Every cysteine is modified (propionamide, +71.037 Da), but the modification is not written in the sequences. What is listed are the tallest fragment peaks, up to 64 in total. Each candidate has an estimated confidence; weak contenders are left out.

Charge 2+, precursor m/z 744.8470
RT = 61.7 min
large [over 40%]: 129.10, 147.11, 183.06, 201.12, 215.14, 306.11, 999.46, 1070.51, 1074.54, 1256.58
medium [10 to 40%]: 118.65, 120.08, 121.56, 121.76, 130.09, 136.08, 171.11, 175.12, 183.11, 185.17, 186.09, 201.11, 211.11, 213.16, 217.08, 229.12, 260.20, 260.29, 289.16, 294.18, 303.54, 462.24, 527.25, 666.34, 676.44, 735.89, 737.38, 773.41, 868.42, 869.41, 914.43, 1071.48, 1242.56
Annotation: 120.08 (F immonium), 129.10 (y1-H2O), 130.09 (y1-NH3), 147.11 (y1), 260.20 (y2), 306.11 (b3), 666.34 (y6), 737.38 (y7), 868.42 (y8), 999.46 (y9), 1070.51 (y10)
Top hit: ASM[Oxidation]IAMMAGSDFIK (secure)
Mods: oxidation on M3
Calculated mass: 1487.6822 Da
Explained intensity: 35%
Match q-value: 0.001
Observed mass: 1487.679 Da
Residues whose order the peaks leave open: A1-M3, G9-F12

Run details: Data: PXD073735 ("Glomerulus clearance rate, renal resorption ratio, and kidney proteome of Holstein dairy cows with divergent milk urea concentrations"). The sample is from Bos taurus. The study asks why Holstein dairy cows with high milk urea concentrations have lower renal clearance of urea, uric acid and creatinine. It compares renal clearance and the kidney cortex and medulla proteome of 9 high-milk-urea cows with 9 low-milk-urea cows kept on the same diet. Sample conditions: strain: German Holstein; material: kidney cortex and medulla; medium: total mixed ration, 15% crude protein. Proteins were digested with trypsin. The instrument used was Q Exactive HF.